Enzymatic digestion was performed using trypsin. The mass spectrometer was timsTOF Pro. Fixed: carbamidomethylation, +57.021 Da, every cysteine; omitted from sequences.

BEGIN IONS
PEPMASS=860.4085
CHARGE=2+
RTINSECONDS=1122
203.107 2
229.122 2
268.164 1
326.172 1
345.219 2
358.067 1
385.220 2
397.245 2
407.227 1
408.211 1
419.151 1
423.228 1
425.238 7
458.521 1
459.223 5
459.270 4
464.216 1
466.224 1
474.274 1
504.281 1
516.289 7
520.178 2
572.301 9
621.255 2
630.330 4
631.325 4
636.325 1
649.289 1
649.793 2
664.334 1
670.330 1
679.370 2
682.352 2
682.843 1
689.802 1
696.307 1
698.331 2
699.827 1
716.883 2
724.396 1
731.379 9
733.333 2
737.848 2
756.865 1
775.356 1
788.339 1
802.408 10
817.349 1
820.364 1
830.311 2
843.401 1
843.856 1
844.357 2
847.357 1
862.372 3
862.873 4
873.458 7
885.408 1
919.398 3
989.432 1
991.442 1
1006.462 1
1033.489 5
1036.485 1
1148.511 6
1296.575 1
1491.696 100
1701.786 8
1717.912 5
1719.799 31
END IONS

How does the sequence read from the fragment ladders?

With m/z 860.4085 and charge 2+, the precursor has a neutral mass of 1718.802 Da.

Here is the y series, read from the C-terminus and starting from water plus a proton (19.018):
y(n) 345.219: +326.201 = a stretch of undetermined residues
y(n) 459.270: +114.051 = N
y(n) 516.289: +57.019 = G
y(n) 630.330: +114.041 = N
y(n) 731.379: +101.049 = T
y(n) 802.408: +71.029 = A
y(n) 873.458: +71.050 = A
y(n) 1033.489: +160.031 = C(+57.02)
y(n) 1148.511: +115.022 = D
y(n) 1491.696: +343.185 = a stretch of undetermined residues
From: last y ion; to: whole peptide (MH+); difference: 228.11 = possibly D + L/I, or E + V

For the b series, read from the N-terminus and start from a proton (1.007):
b2 229.122: +228.115 = possibly D + L/I, or E + V
b3 326.172: +97.050 = P
b4 425.238: +99.066 = V
b5 572.301: +147.063 = F
b7 847.357: +275.056 = possibly C(+57.02) + D
b9 989.432: +142.075 = tentatively A + A

Together the steps give [gap 228.115]PVFDCAATNGN[gap 326.201], with each open stretch written as its mass.

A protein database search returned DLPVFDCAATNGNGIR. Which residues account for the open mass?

DL weighs 228.111, for the gap of 228.115.
GIR weighs 326.207, for the gap of 326.201.
Calculated mass 1718.805 Da; observed 1718.802 Da.

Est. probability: 99%
Fragment matches:
345.219  y3 +GIR
459.270  y4 +N
516.289  y5 +G
630.330  y6 +N
731.379  y7 +T
802.408  y8 +A
873.458  y9 +A
1033.489  y10 +C
1148.511  y11 +D
1491.696  y14 +PVF
229.122  b2 +DL
326.172  b3 +P
425.238  b4 +V
572.301  b5 +F
847.357  b7 +DC
989.432  b9 +AA
737.848  y14-NH3++
407.227  b4-H2O
397.245  a4
1719.799  parent
459.223  PVFD internal